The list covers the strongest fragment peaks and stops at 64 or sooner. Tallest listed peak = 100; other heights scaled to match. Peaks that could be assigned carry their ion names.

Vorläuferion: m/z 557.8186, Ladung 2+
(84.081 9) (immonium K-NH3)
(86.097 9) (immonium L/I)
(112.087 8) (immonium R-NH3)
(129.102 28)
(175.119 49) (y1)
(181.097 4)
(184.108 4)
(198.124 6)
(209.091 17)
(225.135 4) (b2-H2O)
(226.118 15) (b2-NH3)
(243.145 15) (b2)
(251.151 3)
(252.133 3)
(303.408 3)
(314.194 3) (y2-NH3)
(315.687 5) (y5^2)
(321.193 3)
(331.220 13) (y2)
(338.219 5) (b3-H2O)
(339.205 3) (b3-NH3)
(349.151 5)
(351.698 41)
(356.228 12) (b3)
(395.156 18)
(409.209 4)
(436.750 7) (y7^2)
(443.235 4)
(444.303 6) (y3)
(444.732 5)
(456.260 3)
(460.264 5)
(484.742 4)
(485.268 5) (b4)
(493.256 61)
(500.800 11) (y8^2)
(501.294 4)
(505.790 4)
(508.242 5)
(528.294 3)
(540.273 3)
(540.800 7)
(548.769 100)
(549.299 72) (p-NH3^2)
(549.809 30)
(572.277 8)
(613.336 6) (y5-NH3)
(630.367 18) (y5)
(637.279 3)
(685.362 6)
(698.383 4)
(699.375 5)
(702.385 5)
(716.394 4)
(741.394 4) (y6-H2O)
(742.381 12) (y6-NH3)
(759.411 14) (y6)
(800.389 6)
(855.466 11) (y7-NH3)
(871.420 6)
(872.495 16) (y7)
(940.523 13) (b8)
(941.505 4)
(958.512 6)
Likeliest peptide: NKLEGEIRR (99%)
Chemical formula: C46H83N17O15; Calculated monoisotopic mass: 1113.6255 Da; Precursor error: -2.5 ppm; Measured neutral mass: 1113.623 Da; Residues whose order the peaks leave open: G5-E6

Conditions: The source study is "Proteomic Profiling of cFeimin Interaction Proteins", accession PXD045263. This sample is of Homo sapiens origin. Sample details: strain: HSkMC; material: skeletal muscle cells; genotype: overexpression of Flag-tagged cFeimin; treatment: adenoviral infection; bait Flag-cFeimin; time: 48 h differentiation; extract: anti-Flag (DYKDDDK) agarose pull-down; fraction: gel region 75-150 kDa. The proteins were cleaved with trypsin. Mass spectrometer Orbitrap Fusion, fragmentation HCD.